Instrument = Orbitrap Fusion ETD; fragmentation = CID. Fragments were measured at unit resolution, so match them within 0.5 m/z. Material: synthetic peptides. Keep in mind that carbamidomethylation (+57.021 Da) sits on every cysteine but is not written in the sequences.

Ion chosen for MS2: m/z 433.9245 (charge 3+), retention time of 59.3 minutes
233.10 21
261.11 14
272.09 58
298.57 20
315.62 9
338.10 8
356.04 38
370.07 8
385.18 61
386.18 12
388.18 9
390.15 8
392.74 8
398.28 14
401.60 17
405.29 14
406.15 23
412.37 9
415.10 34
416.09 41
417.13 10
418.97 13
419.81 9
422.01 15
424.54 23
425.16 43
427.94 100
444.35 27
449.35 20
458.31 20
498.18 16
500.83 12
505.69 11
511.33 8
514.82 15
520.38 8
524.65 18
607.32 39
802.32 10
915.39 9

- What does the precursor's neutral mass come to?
  1298.752 Da = 3 × (m/z − 1.00728).

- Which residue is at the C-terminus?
  R, arginine.

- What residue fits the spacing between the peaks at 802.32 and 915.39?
  Peak-to-peak difference 113.07; matches leucine or isoleucine (L/I), residue mass 113.08.

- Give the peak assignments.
  233.10 = a2 | 261.11 = b2 | 272.09 = y2 | 370.07 = a3 | 385.18 = y3 | 386.18 = y3 isotope | 392.74 = b7-H2O++ | 398.28 = b3 | 401.60 = b7++ | 427.94 = p-H2O+++ | 449.35 = b8-H2O++ | 458.31 = b8++ | 498.18 = y4 | 505.69 = b9-H2O++ | 511.33 = b4 or y9-H2O++ | 514.82 = b9++ | 520.38 = y9++ | 802.32 = b7 | 915.39 = b8

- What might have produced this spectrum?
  {"FLHIFGSLLPR": "confident"}

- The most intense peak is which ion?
  m/z 427.94 is labelled p-H2O+++, which refers to the whole peptide after loss of water.

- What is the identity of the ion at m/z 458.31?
  The annotation at m/z 458.31 is b8++, which stands for the first 8 residues (FLHIFGSL), charge 2+.

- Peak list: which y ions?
  y2, y3, y4 and y9.